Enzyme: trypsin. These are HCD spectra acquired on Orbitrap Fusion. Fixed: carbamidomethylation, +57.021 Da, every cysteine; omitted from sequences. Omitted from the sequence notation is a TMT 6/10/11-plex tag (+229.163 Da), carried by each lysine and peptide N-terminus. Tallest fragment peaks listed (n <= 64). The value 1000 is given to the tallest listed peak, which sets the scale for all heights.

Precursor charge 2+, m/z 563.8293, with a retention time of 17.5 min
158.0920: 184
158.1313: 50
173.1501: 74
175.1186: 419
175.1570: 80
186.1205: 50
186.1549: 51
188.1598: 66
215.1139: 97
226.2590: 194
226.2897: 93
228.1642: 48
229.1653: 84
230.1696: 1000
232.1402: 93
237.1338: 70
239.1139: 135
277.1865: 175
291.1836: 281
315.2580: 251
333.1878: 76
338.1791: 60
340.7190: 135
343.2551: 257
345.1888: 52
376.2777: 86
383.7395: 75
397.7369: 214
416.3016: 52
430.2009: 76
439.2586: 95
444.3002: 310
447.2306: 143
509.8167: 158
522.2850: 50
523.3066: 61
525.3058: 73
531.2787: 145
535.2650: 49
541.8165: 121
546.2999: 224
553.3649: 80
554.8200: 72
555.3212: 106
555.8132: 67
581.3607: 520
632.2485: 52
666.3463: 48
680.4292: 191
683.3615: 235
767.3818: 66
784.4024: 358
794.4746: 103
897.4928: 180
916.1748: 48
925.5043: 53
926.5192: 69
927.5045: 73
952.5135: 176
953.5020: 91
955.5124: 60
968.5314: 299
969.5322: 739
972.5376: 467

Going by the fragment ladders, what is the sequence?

Neutral mass 1125.644 Da (precursor m/z 563.8293, 2+).

We read the y series from the C-terminus, starting from water plus a proton (19.018):
y1 175.1186: +156.1008 = R
y2 232.1402: +57.0216 = G
y3 333.1878: +101.0476 = T
y4 447.2306: +114.0428 = N
y5 546.2999: +99.0693 = V
y6 683.3615: +137.0616 = H
y7 784.4024: +101.0409 = T
Whole peptide (MH+) minus the last y ion: 342.25 = L/I with the terminal +229.16

The b series is read from the N-terminus and starts from a proton (1.007):
b1 343.2551: +342.2478 = L/I with the terminal +229.16
b2 444.3002: +101.0451 = T
b3 581.3607: +137.0605 = H
b4 680.4292: +99.0685 = V
b5 794.4746: +114.0454 = N
Subtract the last b ion from the whole peptide (MH+, less water): 314.17 = a stretch that the mass alone does not identify

The assignment is LTHVNTGR, and calculation gives its mass as 1125.646 Da. Telling L from I takes more than these masses.

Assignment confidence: very strong
Peaks accounted for: intact tag (230.1696), b3 (581.3607), y1 (175.1186), y7 (784.4024), b2 (444.3002), b1 (343.2551), a1 (315.2580), y6 (683.3615), y5 (546.2999), b5++ (397.7369), b4 (680.4292), y1-NH3 (158.0920), y4 (447.2306), b4++ (340.7190), internal TH (239.1139), p-NH3++ (555.3212), b5 (794.4746), y2-NH3 (215.1139), b6-H2O++ (439.2586), y2 (232.1402), a3 (553.3649), y3 (333.1878), y4-NH3 (430.2009), p-H2O++ (554.8200), internal HV (237.1338), y7-NH3 (767.3818), internal THV (338.1791), a2 (416.3016)